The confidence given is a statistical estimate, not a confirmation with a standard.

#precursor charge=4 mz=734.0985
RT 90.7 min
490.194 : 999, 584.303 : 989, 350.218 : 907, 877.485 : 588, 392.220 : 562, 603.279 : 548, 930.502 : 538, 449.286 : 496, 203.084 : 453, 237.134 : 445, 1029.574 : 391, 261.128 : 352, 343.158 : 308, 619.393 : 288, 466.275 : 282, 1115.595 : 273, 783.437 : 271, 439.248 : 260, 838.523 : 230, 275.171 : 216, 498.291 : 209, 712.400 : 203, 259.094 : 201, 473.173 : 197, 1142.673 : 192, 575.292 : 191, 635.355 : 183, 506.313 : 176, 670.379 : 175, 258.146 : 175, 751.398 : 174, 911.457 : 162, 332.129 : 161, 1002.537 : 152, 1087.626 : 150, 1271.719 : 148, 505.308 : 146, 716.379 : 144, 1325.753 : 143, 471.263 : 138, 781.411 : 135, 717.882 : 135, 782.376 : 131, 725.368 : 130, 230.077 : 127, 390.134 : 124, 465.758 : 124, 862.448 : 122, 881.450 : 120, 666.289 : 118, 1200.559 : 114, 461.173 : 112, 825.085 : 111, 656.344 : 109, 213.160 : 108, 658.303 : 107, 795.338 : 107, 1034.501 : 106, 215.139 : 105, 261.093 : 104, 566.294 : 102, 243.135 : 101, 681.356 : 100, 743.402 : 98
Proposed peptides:
1. AMEEMN(deam)GKDLEGENIEIVFAKPPDQK, medium
2. AMEEMNGKDLEGEN(deam)IEIVFAKPPDQK, very low
Measured neutral mass: 2932.365 Da
Fragment annotation for the first candidate: 203.08 b2 | 258.15 y2-NH3 | 275.17 y2 | 332.13 b3 | 390.13 int(MEE) | 392.22 y7++ | 461.17 b4 | 465.76 y8++ | 566.29 y5-H2O | 584.30 y5 | 681.36 y18+++ | 712.40 y6 | 781.41 y21+++ | 783.44 y7 | 825.09 y22+++ | 930.50 y8 | 1029.57 y9 | 1142.67 y10 | 1271.72 y11

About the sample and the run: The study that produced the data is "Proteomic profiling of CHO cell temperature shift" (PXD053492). The sample derives from Cricetulus griseus. Sample details: strain: CHO-K1 (monoclonal antibody producing); material: cells; medium: SFM-II; treatment: temperature shift to 31 °C. The peptides result from digestion with trypsin. Data were collected with HCD fragmentation on Orbitrap Eclipse.